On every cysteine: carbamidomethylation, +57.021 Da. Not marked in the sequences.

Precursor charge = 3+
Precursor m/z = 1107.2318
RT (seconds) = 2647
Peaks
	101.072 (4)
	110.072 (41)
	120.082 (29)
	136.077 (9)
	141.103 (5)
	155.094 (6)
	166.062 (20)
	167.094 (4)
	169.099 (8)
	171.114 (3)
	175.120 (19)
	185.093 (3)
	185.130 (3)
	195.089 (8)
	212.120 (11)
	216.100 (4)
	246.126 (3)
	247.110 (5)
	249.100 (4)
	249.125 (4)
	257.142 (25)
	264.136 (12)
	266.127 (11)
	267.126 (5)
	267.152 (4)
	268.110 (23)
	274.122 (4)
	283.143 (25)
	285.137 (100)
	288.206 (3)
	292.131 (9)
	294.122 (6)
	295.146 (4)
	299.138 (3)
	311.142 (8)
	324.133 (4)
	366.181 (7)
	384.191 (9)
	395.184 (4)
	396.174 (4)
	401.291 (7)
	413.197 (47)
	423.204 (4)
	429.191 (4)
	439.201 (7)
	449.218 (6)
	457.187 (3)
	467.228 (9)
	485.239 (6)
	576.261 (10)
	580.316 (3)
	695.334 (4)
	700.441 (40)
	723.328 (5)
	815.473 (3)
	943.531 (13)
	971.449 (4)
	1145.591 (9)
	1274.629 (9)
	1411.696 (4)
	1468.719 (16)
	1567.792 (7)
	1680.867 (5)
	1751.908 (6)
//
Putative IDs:
- FHQYFFTPANTTIALVGHESDQDGLELLR [almost certain, 99%]
Calculated monoisotopic mass: 3318.6309 Da | Cleavages seen: 18 of 28 | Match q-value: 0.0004 | Neutral mass: 3318.674 Da
Fragment ions: y1 at 175.12, y2 at 288.21, y3 at 401.29, y6 at 700.44, y7 at 815.47, y8 at 943.53, y10 at 1145.59, y11 at 1274.63, y12 at 1411.70, y13 at 1468.72, y14 at 1567.79, y15 at 1680.87, y16 at 1751.91, b2 at 285.14, b3 at 413.20, b4 at 576.26, b5 at 723.33, b7 at 971.45, b2-H2O at 267.13, b3-H2O at 395.18, b3-NH3 at 396.17, a2 at 257.14, a5 at 695.33, int(PA-CO) at 141.10, int(GH-CO) at 167.09, int(PA) at 169.10, int(GL) at 171.11, int(IA) at 185.13, int(GH) at 195.09, int(NT) at 216.10, int(FT) at 249.13, int(QY-CO) at 264.14, int(HQ) at 266.13, int(FF-CO) at 267.15, int(PAN) at 283.14, int(QY) at 292.13, int(FF) at 295.15, int(YF) at 311.14, int(GHE) at 324.13, int(TPAN) at 384.19, int(VGHE) at 423.20, int(HQY) at 429.19, int(QYF) at 439.20, int(PANTT) at 485.24, immonium Q at 101.07, immonium H at 110.07, immonium F at 120.08, immonium Y at 136.08

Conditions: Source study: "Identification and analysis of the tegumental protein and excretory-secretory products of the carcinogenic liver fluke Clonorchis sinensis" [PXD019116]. The study's record names Rattus norvegicus and Clonorchis sinensis. Proteome characterisation of adult Clonorchis sinensis liver flukes, a carcinogenic parasite, to find excretory-secretory products, tegument proteins and outer surface proteins. Three fractions were each analysed once: 6-h culture supernatant, sequentially extracted tegument, and surface-biotinylated proteins purified by streptavidin. Recorded for this sample: time: adult stage. The digesting enzyme was trypsin. Instrument for these spectra: LTQ Orbitrap Elite.